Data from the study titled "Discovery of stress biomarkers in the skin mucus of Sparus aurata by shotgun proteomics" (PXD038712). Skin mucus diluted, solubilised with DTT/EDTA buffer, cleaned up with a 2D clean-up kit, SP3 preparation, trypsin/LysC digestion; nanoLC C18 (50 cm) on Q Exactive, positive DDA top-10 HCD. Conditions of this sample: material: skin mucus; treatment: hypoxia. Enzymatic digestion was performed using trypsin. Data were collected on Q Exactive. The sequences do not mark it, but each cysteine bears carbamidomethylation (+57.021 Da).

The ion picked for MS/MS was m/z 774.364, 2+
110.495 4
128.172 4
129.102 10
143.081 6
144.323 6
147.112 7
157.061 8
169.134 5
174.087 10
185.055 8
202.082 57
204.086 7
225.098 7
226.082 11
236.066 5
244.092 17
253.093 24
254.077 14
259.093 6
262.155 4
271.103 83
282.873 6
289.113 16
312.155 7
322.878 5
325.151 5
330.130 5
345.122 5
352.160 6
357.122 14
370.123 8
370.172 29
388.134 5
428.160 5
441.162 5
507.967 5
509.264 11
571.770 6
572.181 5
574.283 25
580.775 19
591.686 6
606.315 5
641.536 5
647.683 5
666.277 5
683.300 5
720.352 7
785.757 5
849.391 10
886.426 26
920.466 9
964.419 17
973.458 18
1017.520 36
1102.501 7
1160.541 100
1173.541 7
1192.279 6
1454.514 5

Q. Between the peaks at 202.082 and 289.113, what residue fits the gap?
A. The spacing comes out at 87.031. That corresponds to serine (S), residue mass 87.032.

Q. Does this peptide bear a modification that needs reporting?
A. No.

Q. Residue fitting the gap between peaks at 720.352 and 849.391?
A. Spacing 129.039 -> glutamate (E), residue mass 129.043.

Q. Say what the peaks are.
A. {"147.112": "y1 +K", "606.315": "y5", "720.352": "y6 +N", "849.391": "y7 +E", "964.419": "y8 +D", "1160.541": "y10 +PV", "580.775": "y10^2", "202.082": "b2 +NS", "289.113": "b3 +S", "129.102": "y1-18", "571.770": "y10-18^2", "185.055": "b2-17", "271.103": "b3-18", "370.172": "b4-18", "174.087": "a2", "226.082": "int EN-18", "244.092": "int EN", "312.155": "int PVD", "683.300": "int PVDENQ"}

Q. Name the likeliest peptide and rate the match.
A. NSSVPVDENQTTEK
Chance of being right: 0.99

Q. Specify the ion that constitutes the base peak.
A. m/z 1160.541 = y10; the last 10 residues (PVDENQTTEK), charge 1+.

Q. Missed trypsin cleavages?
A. It has none.

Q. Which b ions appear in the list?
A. b2 and b3.